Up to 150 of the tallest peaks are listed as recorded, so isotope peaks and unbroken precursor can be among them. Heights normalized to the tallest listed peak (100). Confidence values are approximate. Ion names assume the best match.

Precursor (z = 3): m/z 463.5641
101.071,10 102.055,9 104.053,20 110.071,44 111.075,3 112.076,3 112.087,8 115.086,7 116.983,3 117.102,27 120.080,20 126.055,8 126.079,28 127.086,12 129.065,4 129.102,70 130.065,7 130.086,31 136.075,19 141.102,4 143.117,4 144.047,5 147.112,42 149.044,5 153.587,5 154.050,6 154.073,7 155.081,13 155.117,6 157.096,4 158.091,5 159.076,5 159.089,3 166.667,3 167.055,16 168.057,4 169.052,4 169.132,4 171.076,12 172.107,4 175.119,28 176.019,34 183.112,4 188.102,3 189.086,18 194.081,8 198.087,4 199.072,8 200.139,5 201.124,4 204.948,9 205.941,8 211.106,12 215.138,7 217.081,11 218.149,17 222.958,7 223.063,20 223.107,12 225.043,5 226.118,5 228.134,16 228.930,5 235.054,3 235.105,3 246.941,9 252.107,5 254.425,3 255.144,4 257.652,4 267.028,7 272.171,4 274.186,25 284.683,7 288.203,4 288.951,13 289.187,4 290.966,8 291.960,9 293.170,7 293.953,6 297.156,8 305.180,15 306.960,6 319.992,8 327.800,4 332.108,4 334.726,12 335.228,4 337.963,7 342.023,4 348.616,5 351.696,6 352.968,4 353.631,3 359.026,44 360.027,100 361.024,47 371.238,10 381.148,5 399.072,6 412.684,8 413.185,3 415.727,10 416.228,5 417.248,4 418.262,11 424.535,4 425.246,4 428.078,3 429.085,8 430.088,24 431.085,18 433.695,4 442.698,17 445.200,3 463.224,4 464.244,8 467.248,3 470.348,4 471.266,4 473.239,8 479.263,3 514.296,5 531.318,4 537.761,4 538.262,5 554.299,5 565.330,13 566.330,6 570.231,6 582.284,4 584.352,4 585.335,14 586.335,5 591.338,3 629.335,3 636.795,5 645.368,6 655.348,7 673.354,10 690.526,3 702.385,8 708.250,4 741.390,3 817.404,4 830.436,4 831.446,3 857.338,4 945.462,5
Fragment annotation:
147.112  y1
218.149  y2
305.180  y3
418.262  y4
565.330  y5
702.385  y6
351.696  y6^2
830.436  y8
415.727  y8^2
945.462  y9
473.239  y9^2
537.761  y10^2
228.134  b2
412.684  b8^2
129.102  y1-18
130.086  y1-17
201.124  y2-17
636.795  y12-17^2
211.106  b2-17
297.156  b3-18
200.139  a2
332.108  int(SEN(+0.98))
381.148  int(N(+0.98)GAH)
101.071  immonium Q
102.055  immonium E
110.071  immonium H
120.080  immonium F
111.075  immonium H M+1
413.185  b8^2 M+1
416.228  y8^2 M+1
538.262  y10^2 M+1
566.330  y5 M+1
831.446  y8 M+1
Putative peptide: VQSEN(+0.98)GAHFLSAK
P(correct): 99%
Modified residues: deamidation on N5
Elemental formula: C60H93N17O21
Calculated monoisotopic mass: 1387.6732 Da
Mass error: -2.0 ppm
Intensity explained: 28%
Cleavages seen: 10 of 12
Species: Nitrospira moscoviensis

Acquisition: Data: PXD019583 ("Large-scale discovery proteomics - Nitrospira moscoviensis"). Origin (species): Nitrospira moscoviensis. The sample: run type: fraction series; strain: M-1; genome: NZ_CP011801.1; material: cells; medium: NOB mineral salts medium with nitrite; setting: membrane bioreactor, steady state; extract: soluble protein fraction, high pH reversed-phase fractionated; fraction: high pH fraction 3. The peptides come from proteins digested with trypsin. The measurements were made on Q Exactive.